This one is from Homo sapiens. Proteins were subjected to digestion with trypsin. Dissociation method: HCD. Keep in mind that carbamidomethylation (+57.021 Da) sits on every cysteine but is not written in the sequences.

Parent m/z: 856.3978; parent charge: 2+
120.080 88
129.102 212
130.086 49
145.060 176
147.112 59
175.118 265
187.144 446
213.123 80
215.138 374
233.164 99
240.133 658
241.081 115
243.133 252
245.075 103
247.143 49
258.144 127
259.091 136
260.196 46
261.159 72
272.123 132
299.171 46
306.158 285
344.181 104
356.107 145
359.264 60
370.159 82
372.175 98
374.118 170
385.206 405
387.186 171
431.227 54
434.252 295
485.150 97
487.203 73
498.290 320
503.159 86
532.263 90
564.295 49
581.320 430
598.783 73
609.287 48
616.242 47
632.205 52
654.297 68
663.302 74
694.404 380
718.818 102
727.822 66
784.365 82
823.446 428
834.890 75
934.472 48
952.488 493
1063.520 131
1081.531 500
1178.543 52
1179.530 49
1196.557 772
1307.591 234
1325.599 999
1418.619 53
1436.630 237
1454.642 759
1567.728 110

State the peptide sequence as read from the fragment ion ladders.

Precursor: m/z 856.3978; charge: 2+; neutral mass: 1710.781 Da.

y series, reading in from the C-terminus, initial value water plus a proton (19.018):
y1 175.118: +156.100 = R
y2 306.158: +131.040 = M
y3 434.252: +128.094 = K
y4 581.320: +147.068 = F
y5 694.404: +113.084 = L/I
y6 823.446: +129.042 = E
y7 952.488: +129.042 = E
y8 1081.531: +129.043 = E
y9 1196.557: +115.026 = D
y10 1325.599: +129.042 = E
y11 1454.642: +129.043 = E
y12 1567.728: +113.086 = L/I
Last y -> MH+ (whole peptide): 144.06 = a gap consistent with G + S

Series: b; read from: N-terminus; start: a proton (1.007):
b ion 145.060: +144.053 = a gap consistent with G + S
b ion 258.144: +113.084 = L/I
b ion 387.186: +129.042 = E

These steps get as far as [144.053]LEEDEEELFKMR, leaving the gaps open. Read L as L or I.

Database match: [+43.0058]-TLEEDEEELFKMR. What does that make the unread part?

144.053 = [+43.0058]-T (calculated 144.053)
Whole peptide: calculated 1710.777 Da, measured 1710.781.

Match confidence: almost certain
Peak identities: 175.118 -> y1 +R; 306.158 -> y2 +M; 434.252 -> y3 +K; 581.320 -> y4 +F; 694.404 -> y5 +L; 823.446 -> y6 +E; 952.488 -> y7 +E; 1081.531 -> y8 +E; 1196.557 -> y9 +D; 598.783 -> y9^2; 1325.599 -> y10 +E; 663.302 -> y10^2; 1454.642 -> y11 +E; 727.822 -> y11^2; 1567.728 -> y12 +L; 784.365 -> y12^2; 145.060 -> b1 +[+43.0058]-T; 258.144 -> b2 +L; 387.186 -> b3 +E; 564.295 -> y4-NH3; 934.472 -> y7-H2O; 1063.520 -> y8-H2O; 532.263 -> y8-H2O^2; 1178.543 -> y9-H2O; 1179.530 -> y9-NH3; 1307.591 -> y10-H2O; 654.297 -> y10-H2O^2; 1436.630 -> y11-H2O; 718.818 -> y11-H2O^2; 240.133 -> b2-H2O; 215.138 -> int LE-CO; 233.164 -> int LF-CO; 241.081 -> int EE-H2O; 243.133 -> int LE; 245.075 -> int ED; 259.091 -> int EE; 261.159 -> int LF; 356.107 -> int EED-H2O; 372.175 -> int LEE; 374.118 -> int EED; 487.203 -> int LEED; 503.159 -> int EEDE; 120.080 -> imm F